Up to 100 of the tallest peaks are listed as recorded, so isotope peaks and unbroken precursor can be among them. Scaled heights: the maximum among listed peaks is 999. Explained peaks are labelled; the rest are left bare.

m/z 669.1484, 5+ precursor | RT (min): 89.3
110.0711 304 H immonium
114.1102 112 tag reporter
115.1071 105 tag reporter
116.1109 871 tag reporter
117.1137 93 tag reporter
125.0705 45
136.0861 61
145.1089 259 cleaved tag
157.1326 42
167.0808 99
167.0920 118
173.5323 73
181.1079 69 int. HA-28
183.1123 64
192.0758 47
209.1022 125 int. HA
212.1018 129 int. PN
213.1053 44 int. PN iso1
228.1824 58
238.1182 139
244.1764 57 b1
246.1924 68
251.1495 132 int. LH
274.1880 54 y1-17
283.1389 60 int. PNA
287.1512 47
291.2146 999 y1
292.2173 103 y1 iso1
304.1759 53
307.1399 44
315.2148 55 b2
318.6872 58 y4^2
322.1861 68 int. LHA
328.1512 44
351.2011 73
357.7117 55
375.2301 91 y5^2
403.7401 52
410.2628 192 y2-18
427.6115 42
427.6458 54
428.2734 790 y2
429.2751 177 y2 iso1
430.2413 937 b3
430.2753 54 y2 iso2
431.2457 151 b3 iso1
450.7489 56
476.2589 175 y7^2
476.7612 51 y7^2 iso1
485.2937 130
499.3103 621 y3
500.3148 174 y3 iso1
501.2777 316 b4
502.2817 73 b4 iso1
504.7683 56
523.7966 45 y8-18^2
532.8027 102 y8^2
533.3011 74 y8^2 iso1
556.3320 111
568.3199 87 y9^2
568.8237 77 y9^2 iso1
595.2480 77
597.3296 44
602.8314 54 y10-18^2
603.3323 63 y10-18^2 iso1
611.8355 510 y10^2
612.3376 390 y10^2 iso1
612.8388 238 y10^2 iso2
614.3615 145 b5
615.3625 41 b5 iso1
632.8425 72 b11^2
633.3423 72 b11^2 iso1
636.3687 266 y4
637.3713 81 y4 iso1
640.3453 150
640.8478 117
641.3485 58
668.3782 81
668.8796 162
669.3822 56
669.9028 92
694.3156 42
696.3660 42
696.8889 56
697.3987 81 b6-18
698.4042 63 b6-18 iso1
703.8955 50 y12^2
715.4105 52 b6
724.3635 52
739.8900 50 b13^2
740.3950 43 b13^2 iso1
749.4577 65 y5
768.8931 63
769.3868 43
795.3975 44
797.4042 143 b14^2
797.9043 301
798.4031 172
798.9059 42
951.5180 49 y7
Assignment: (+144.10)-VADALTNAVAH(+57.02)VDDMPNALSALSDLHAHK(+144.10) (favoured, 70%); else something unlisted (outside chance, 30%)

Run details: The material is from Homo sapiens. Conditions of this sample: material: brain vessel tissue; groups in itraq mix: control and three intracranial aneurysm subgroups (pooled). The enzyme used for digestion was trypsin. Tandem mass spectra were obtained on LTQ Orbitrap by means of HCD fragmentation.